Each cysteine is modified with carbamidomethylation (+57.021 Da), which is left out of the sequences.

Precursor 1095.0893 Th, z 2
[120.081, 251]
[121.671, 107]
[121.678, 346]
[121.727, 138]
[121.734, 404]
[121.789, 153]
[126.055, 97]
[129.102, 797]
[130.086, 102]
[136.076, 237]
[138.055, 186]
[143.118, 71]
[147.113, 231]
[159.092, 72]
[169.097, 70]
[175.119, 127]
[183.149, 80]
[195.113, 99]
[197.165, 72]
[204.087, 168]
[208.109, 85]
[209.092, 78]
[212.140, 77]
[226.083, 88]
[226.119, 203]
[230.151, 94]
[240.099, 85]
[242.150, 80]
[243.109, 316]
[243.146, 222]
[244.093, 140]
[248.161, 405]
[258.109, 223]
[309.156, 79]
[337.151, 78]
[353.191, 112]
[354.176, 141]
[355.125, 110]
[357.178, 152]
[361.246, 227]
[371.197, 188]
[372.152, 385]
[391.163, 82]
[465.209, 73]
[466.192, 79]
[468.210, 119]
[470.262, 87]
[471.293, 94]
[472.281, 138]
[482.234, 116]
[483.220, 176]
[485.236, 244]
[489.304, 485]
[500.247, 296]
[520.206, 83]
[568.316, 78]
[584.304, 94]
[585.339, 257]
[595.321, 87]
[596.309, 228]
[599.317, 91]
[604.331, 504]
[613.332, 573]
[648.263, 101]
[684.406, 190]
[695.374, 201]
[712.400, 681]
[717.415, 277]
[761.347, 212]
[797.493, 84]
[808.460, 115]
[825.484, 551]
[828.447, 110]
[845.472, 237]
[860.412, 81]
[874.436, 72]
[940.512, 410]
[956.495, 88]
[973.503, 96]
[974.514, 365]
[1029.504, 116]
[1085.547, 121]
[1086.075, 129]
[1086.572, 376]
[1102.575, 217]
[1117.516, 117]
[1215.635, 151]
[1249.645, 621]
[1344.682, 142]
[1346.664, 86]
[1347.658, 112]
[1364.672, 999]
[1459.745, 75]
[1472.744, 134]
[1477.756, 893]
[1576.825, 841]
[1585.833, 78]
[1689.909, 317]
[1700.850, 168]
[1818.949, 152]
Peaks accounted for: y1 +K at 147.113, y2 +T at 248.161, y3 +L at 361.246, y4 +Q at 489.304, y5 +D at 604.331, y6 +I at 717.415, y7 +Q at 845.472, y8 +E at 974.514, y9 +Q at 1102.575, y10 +F at 1249.645, y11 +D at 1364.672, y12 +I at 1477.756, y13 +V at 1576.825, y14 +I at 1689.909, y15 +E at 1818.949, b2 +KN at 243.146, b4 +QE at 500.247, b5 +I at 613.332, b6 +V at 712.400, b7 +I at 825.484, b8 +D at 940.512, b10 +FQ at 1215.635, b11 +E at 1344.682, b12 +Q at 1472.744, b13 +I at 1585.833, b14 +D at 1700.850, y1-H2O at 129.102, y1-NH3 at 130.086, y2-H2O at 230.151, y4-H2O at 471.293, y4-NH3 at 472.281, y7-NH3 at 828.447, y9-NH3 at 1085.547, y11-H2O at 1346.664, y12-H2O at 1459.745, b2-NH3 at 226.119, b3-H2O at 353.191, b3-NH3 at 354.176, b4-H2O at 482.234, b4-NH3 at 483.220, b5-H2O at 595.321, b5-NH3 at 596.309, b6-NH3 at 695.374, b7-NH3 at 808.460, b10-H2O²⁺ at 599.317, a5 at 585.339, a6 at 684.406, a7 at 797.493, prec-H2O²⁺ at 1086.075, prec-NH3²⁺ at 1086.572, int QE-H2O at 240.099, int QI at 242.150, int NQ at 243.109, int DQ at 244.093, int QE at 258.109, int QID at 357.178, int NQE at 372.152, int DFQ at 391.163, int QEIV at 470.262, int NQEI at 485.236, int DFQE at 520.206, immonium F at 120.081, y11-H2O+i at 1347.658
Interpretation: KNQEIVIDFQEQIDQLTK, 99%
PTMs: none
Calculated mass: 2188.1376 Da
Error: +12.1 ppm
Protein match: Paramyosin (100174848, B3VTP0)
Residues: 120-137
Observed mass: 2188.164 Da
Order not shown by the fragments: K1-N2

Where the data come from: Taxonomy: Bombyx mori. Sample conditions: extract: HILIC glycopeptide enrichment, trypsin in-solution digest. The protein sample was treated with trypsin for digestion. Acquired on Q Exactive HF with HCD.